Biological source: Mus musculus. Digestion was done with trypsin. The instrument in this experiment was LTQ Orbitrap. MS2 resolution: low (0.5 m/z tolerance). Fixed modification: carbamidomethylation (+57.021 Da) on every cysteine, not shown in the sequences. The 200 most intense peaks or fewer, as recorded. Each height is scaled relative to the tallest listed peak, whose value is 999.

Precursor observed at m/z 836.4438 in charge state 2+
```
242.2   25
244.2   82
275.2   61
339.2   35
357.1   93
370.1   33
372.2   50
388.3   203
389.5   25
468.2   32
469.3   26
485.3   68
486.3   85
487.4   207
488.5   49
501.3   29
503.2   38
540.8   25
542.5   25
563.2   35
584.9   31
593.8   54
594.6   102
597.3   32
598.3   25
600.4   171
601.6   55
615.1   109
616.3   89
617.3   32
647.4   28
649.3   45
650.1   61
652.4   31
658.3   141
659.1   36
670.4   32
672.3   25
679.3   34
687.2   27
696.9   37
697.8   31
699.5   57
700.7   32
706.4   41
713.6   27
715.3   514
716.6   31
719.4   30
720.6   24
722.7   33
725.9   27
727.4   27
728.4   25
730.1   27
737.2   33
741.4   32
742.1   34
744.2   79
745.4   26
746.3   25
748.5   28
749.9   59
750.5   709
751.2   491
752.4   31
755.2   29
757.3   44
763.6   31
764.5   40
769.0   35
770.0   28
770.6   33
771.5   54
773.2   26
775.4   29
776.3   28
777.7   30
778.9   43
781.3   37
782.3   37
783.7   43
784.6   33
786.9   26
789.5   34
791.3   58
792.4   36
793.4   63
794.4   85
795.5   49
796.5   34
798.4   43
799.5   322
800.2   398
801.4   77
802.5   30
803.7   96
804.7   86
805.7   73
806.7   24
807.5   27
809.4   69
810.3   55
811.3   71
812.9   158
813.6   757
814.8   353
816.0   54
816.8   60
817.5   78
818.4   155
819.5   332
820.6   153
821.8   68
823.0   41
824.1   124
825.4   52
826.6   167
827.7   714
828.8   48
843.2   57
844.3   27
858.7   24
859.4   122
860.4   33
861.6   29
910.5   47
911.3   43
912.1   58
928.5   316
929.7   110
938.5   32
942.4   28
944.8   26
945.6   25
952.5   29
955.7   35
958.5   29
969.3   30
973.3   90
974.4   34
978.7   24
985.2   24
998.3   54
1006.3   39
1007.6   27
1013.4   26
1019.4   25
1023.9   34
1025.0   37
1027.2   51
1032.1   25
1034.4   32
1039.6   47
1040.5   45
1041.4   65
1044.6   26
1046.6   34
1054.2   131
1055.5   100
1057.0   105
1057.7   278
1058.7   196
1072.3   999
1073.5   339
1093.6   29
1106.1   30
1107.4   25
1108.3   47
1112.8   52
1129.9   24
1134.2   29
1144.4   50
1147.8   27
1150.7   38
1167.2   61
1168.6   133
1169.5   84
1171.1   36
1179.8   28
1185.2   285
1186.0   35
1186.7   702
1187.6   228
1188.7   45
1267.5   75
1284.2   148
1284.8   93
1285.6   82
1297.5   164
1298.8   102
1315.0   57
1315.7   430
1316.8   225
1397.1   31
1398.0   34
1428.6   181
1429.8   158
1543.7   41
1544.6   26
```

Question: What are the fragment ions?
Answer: 242.2 [b2] | 339.2 [b3-H2O] | 357.1 [b3] | 388.3 [y3] | 389.5 [y3 M+1] | 487.4 [y4] | 488.5 [y4 M+1] | 600.4 [y5] | 658.3 [y11^2] | 715.3 [b6] | 794.4 [b7-H2O] | 795.5 [b7-H2O M+1] | 827.7 [prec-H2O^2] | 942.4 [b8-NH3] | 1055.5 [b9-NH3 or y9-NH3] | 1072.3 [b9 or y9] | 1168.6 [b10-NH3] | 1169.5 [b10-NH3 M+1] | 1284.8 [b11] | 1315.7 [y11] | 1316.8 [y11 M+1]

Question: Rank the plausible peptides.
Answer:
#1 LQDDKDPM(ox)LIVRGR [fairly high, 90%]

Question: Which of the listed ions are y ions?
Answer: y3, y4, y5 and y11.